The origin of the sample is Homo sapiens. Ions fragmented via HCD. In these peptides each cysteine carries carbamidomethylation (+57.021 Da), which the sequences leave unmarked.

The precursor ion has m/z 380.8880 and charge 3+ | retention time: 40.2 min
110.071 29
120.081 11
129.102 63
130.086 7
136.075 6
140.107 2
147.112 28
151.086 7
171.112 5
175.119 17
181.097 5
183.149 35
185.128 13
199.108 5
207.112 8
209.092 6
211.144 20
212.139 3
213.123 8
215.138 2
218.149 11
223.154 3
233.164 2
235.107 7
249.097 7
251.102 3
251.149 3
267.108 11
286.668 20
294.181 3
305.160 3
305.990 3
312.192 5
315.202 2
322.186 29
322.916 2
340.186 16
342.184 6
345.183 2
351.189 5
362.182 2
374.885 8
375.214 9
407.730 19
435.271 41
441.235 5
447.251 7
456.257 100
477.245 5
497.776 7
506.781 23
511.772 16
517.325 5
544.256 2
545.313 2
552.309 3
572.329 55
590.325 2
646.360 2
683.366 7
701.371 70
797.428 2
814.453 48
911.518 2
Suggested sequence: KTPLEHIFR (0.99)
Mods: none
Theoretical neutral mass: 1139.6451 Da
Error: -2.6 ppm
Backbone bonds with an ion: 8 of 8
Protein match: Raftlin (RFTN1, Q14699)
Position in protein: 94-102
Organism: Homo sapiens
Precursor neutral mass: 1139.642 Da
Stretches of unproven order: none
Peak identities: 175.12 y1; 322.19 y2; 435.27 y3; 572.33 y4; 286.67 y4++; 701.37 y5; 351.19 y5++; 814.45 y6; 407.73 y6++; 456.26 y7++; 506.78 y8++; 305.16 y2-NH3; 683.37 y5-H2O; 342.18 y5-H2O++; 797.43 y6-NH3; 447.25 y7-H2O++; 497.78 y8-H2O++; 212.14 b2-H2O; 213.12 b2-NH3; 345.18 b6-NH3++; 374.89 precursor-H2O+++; 375.21 precursor-NH3+++; 171.11 int(TP-CO); 181.10 int(TP-H2O); 183.15 int(PL-CO); 199.11 int(TP); 211.14 int(PL); 223.15 int(HI-CO); 249.10 int(EH-H2O); 251.15 int(HI); 267.11 int(EH); 294.18 int(TPL-H2O); 312.19 int(TPL); 340.19 int(PLE); 441.24 int(TPLE); 477.25 int(PLEH); 590.33 int(PLEHI); 110.07 H immonium; 120.08 F immonium